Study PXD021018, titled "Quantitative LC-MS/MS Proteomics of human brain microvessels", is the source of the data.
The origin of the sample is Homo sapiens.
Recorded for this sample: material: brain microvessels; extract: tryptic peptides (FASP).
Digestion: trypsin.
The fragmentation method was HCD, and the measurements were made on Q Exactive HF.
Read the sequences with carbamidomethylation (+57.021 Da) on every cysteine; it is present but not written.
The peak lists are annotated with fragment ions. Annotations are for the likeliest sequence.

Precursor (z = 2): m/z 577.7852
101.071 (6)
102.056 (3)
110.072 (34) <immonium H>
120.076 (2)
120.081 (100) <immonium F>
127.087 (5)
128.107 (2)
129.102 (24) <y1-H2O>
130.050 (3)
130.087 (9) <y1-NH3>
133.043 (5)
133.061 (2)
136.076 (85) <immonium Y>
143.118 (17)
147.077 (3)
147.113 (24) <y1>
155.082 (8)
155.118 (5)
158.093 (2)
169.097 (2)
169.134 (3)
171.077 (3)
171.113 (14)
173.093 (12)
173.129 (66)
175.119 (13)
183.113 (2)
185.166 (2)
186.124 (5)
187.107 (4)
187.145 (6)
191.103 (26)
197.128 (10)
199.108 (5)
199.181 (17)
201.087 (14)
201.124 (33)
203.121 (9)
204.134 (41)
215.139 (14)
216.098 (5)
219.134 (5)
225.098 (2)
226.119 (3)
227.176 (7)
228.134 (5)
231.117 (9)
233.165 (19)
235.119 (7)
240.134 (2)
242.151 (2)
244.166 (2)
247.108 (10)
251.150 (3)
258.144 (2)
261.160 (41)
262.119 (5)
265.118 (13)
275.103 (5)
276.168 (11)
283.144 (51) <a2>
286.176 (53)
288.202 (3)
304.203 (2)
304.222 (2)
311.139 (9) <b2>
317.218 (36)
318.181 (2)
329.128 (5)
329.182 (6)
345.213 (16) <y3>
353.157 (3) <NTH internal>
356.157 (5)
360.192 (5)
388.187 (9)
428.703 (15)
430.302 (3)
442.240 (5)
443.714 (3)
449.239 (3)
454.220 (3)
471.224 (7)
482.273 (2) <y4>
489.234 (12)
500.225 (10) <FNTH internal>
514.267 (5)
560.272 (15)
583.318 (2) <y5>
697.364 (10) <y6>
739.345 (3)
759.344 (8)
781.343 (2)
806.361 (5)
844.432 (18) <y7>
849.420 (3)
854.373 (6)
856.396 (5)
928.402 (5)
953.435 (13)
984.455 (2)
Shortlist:
1. FYFNTHPTK (confidence 0.85)
Modifications: none | Formula: C56H75N13O14 | Precursor mass error: +0.2 ppm | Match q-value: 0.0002 | Taxon: Homo sapiens | Observed mass: 1153.556 Da | Stretches of unproven order: F1-Y2, P7-T8